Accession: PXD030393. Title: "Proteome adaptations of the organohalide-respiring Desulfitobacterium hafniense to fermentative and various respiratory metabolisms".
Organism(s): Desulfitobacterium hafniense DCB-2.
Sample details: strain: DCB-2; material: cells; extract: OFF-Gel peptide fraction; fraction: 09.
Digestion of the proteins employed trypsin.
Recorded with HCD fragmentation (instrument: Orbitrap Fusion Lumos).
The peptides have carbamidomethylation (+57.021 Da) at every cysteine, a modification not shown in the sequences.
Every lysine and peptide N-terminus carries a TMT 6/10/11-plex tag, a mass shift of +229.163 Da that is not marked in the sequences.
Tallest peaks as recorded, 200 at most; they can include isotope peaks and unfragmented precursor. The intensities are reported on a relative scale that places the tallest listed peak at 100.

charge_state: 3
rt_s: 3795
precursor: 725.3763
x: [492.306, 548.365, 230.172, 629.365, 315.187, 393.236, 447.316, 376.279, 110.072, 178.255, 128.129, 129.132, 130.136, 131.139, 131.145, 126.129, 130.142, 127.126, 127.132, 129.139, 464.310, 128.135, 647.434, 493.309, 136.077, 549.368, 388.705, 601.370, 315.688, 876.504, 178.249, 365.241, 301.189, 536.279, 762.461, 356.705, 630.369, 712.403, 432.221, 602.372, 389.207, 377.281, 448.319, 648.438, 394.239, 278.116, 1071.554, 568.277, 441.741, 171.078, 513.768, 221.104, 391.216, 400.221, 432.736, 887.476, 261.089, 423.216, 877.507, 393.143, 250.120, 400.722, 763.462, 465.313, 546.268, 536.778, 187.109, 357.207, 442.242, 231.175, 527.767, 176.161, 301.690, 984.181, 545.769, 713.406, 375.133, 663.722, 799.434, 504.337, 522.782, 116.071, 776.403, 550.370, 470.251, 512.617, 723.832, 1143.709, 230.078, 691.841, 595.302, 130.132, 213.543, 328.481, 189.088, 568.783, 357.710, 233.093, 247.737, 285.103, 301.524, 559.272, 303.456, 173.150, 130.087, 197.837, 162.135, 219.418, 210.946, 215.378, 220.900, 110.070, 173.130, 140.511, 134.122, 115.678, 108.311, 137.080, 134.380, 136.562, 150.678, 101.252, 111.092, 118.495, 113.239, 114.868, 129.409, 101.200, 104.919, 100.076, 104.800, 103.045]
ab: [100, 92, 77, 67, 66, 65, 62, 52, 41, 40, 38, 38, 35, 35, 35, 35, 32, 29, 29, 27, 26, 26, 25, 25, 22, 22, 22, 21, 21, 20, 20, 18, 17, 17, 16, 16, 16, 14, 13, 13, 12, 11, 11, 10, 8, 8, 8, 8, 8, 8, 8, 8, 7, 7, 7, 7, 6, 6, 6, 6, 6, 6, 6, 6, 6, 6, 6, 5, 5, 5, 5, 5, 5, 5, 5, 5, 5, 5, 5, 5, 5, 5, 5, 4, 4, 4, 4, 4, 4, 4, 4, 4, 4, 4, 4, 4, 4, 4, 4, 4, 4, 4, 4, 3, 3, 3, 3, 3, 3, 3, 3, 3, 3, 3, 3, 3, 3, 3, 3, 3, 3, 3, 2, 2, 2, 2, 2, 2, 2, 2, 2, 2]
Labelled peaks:
376.279 y1 +K
447.316 y2 +A
548.365 y3 +T
647.434 y4 +V
762.461 y5 +D
876.504 y6 +N
393.236 b1 +Y
492.306 b2 +V
629.365 b3 +H
315.187 b3^2
776.403 b4 +M[Oxidation]
388.705 b4^2
432.221 b5^2 +S
568.277 b8^2 +TGN
712.403 b4-64
799.434 b5-64
423.216 b5-18^2
1071.554 b8-64
559.272 b8-18^2
365.241 a1
464.310 a2
601.370 a3
171.078 internal ST-18
189.088 internal ST
230.078 internal ND
250.120 internal NY-28
278.116 internal NY
285.103 internal HM[Oxidation]
393.143 internal YND
110.072 Imm-H
136.077 Imm-Y
230.172 cleaved tag
126.129 tag reporter
127.126 tag reporter
127.132 tag reporter
128.129 tag reporter
128.135 tag reporter
129.132 tag reporter
129.139 tag reporter
130.132 tag reporter
130.136 tag reporter
130.142 tag reporter
131.139 tag reporter
131.145 tag reporter
137.080 Imm-Y isotope
231.175 cleaved tag isotope
315.688 b3^2 isotope
377.281 y1 isotope
389.207 b4^2 isotope
394.239 b1 isotope
448.319 y2 isotope
465.313 a2 isotope
493.309 b2 isotope
549.368 y3 isotope
550.370 y3 2nd isotope
568.783 b8^2 isotope
602.372 a3 isotope
630.369 b3 isotope
648.438 y4 isotope
713.406 b4-64 isotope
763.462 y5 isotope
877.507 y6 isotope
Candidate peptides:
1. YVHM[Oxidation]STGNYNDVTAK (prob. 99%)
Calculated mass: 2173.0879 Da
Explained intensity: 79%
Backbone bonds with an ion: 12 of 14
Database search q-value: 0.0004